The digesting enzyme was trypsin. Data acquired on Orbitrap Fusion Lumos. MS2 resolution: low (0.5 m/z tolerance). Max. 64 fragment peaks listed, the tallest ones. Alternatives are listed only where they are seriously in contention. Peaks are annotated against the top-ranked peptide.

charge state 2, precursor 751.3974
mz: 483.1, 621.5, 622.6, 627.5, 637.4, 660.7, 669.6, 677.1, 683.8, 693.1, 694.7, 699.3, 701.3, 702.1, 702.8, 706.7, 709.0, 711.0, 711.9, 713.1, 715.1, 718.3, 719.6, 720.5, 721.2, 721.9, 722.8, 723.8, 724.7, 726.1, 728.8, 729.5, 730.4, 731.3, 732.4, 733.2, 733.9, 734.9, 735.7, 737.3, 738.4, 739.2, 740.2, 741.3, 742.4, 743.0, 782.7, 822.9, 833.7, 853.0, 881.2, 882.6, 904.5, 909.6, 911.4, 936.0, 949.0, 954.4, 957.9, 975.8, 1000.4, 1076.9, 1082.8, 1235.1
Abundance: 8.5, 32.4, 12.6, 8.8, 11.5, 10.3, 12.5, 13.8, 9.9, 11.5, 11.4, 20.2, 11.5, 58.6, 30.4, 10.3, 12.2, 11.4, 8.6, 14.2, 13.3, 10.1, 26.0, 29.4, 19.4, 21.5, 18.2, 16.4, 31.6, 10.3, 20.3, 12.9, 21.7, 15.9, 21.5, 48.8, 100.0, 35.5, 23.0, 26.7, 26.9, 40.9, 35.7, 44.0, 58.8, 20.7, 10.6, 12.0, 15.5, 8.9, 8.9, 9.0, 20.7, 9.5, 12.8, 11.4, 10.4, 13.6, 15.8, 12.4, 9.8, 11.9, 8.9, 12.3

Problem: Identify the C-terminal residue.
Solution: Lysine, written K.

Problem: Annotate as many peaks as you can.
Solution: y7 (621.5); y8 (720.5); y9 (833.7); y10 (904.5); y11 (975.8); y12 (1076.9); y16++ (702.1); b8 (669.6); b9 (782.7); precursor-H2O++ (742.4); y7 isotope (622.6)

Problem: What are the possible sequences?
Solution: {"VPAGTTAALVGESGSGK": "very strong"}

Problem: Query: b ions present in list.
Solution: b8 and b9.

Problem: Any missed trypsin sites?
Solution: None.

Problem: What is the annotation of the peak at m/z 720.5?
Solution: The ion observed at m/z 720.5 is y8. It represents the last 8 residues (VGESGSGK), charge 1+.

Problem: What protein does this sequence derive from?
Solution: ATP-binding cassette transporter (PGP4E-1, D8S3C1), residues 390 to 406 (not unique: other genes encoding it, 1).